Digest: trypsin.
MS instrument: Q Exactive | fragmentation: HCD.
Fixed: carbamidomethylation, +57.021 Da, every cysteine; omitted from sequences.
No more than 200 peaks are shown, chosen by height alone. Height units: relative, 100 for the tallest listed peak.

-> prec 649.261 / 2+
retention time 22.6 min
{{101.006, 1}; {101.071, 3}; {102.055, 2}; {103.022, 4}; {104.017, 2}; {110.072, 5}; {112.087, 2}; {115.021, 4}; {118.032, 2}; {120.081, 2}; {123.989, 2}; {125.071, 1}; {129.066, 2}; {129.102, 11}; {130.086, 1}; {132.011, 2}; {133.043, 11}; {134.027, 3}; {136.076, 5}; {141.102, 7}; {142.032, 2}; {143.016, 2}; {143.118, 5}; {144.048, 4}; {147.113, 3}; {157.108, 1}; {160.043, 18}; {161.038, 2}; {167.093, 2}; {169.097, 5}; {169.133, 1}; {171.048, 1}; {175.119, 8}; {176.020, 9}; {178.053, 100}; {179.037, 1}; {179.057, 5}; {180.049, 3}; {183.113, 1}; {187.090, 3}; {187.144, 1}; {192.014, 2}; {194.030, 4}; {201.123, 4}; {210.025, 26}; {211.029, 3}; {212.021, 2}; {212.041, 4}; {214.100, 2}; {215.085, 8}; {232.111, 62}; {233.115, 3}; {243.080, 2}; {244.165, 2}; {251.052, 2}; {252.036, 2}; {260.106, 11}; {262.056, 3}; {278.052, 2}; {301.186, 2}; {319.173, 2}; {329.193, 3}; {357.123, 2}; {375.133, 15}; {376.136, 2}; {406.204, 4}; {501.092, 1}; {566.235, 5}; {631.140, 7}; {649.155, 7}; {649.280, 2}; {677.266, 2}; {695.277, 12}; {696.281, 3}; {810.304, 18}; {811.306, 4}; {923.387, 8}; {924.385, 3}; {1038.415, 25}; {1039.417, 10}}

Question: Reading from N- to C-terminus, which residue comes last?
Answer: R, that is, arginine.

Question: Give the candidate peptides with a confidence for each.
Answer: CVDIDECSGSR (99%)

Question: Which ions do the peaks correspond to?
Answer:
232.111: a2+
1038.415: y9+
810.304: y7+
375.133: b3+
695.277: y6+
133.043: a1+
260.106: b2+
1039.417: y9+ 13C
923.387: y8+
175.119: y1+
566.235: y5+
811.306: y7+ 13C
406.204: y4+
233.115: a2+ 13C
924.385: y8+ 13C
696.281: y6+ 13C
102.055: imm. E
376.136: b3+ 13C
357.123: b3-H2O+
112.087: imm. R-NH3
677.266: y6-H2O+
319.173: y3+
157.108: y1-H2O+